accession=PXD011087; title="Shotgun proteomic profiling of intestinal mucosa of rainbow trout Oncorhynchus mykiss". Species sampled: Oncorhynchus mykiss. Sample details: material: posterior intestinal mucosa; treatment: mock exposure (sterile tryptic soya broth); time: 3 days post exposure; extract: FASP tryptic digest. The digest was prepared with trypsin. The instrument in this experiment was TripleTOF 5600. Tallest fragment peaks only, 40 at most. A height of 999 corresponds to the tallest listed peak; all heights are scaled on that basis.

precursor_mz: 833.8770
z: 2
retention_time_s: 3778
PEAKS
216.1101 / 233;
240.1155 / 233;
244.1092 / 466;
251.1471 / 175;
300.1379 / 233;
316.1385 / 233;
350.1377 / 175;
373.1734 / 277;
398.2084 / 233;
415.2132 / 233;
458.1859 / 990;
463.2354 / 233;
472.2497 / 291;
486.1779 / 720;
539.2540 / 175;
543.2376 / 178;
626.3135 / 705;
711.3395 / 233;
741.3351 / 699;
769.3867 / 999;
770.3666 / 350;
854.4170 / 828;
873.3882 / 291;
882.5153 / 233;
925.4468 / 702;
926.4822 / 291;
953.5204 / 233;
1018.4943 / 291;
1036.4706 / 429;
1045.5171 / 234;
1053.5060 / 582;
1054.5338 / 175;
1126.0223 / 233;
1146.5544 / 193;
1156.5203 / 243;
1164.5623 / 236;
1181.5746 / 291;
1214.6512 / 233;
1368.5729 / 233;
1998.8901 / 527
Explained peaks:
y(3) +C(+57.02)KR: 463.24
y(4) +Y: 626.31
y(5) +D: 741.34
y(6) +L: 854.42
y(7) +A: 925.45
y(8) +Q: 1053.51
y(9) +Q: 1181.57
b(4): 486.18
y(8)-NH3: 1036.47
y(9)-NH3: 1164.56
a(4): 458.19
Rank 1: (-17.03)-QMGWQQALDYC(+57.02)KR [confident]
Mods: cyclisation to pyroglutamate on the N-terminus and carbamidomethylation on C11
Molecular formula: C72H107N21O21S2
Bond coverage: 7 of 12
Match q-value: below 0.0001
Source protein: C-type lectin domain-containing protein (LOC110491340, A0A060XZ77)
Location: 51-63
Species: Oncorhynchus mykiss
Observed mass: 1665.739 Da